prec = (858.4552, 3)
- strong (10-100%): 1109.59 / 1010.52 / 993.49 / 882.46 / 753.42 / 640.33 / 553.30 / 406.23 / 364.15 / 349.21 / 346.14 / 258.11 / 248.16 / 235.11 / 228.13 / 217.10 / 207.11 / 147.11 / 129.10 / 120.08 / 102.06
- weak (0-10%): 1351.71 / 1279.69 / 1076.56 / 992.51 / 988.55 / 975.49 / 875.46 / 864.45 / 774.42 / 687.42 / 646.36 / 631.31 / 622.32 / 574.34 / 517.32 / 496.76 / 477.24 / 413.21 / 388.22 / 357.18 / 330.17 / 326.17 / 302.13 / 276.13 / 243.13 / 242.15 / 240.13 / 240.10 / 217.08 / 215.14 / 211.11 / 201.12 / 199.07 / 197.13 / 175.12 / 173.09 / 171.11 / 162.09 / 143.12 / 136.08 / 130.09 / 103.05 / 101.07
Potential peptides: {"FSELTAEKLGFAGLVQEISFGTTK": "near certain, 99%"}
Modifications: none | Theoretical neutral mass: 2572.3425 Da | Mass error: +0.5 ppm | Share of listed intensity explained: 88% | Cleavages seen: 15 of 23 | Protein match: T-complex protein 1 subunit epsilon (CCT5, P48643) | Protein's organism: Homo sapiens | Neutral mass: 2572.344 Da | Order not shown by the fragments: F1-S2, T5-G10, F11-A12, G13-L14
Ion assignments:
120.08	immonium F
640.33	y6
129.10	y1-H2O
346.14	b3-H2O
753.42	y7
406.23	y4
882.46	y8
207.11	a2
1010.52	y9
217.10	b2-H2O
553.30	y5
993.49	y9-NH3
235.11	b2
248.16	y2
364.15	b3
102.06	immonium E
1109.59	y10
228.13	internal VQ
349.21	y3
147.11	y1
258.11	internal QE
388.22	y4-H2O
215.14	internal LT
199.07	internal SE-H2O
101.07	immonium Q
197.13	internal LT-H2O
496.76	y9-H2O²⁺
330.17	internal SEL
130.09	y1-NH3
217.08	internal SE
243.13	internal EL
992.51	y9-H2O
357.18	internal VQE
173.09	internal TA
622.32	y6-H2O
1279.69	y12
201.12	internal IS
631.31	b6-H2O
864.45	y8-H2O
1076.56	b10
143.12	internal LG-CO
171.11	internal LG
477.24	b4
242.15	internal AGL
240.10	internal QE-H2O
302.13	internal TAE
276.13	internal GFA

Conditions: Sample from Homo sapiens. The protein sample was treated with trypsin for digestion. The fragments were produced by HCD.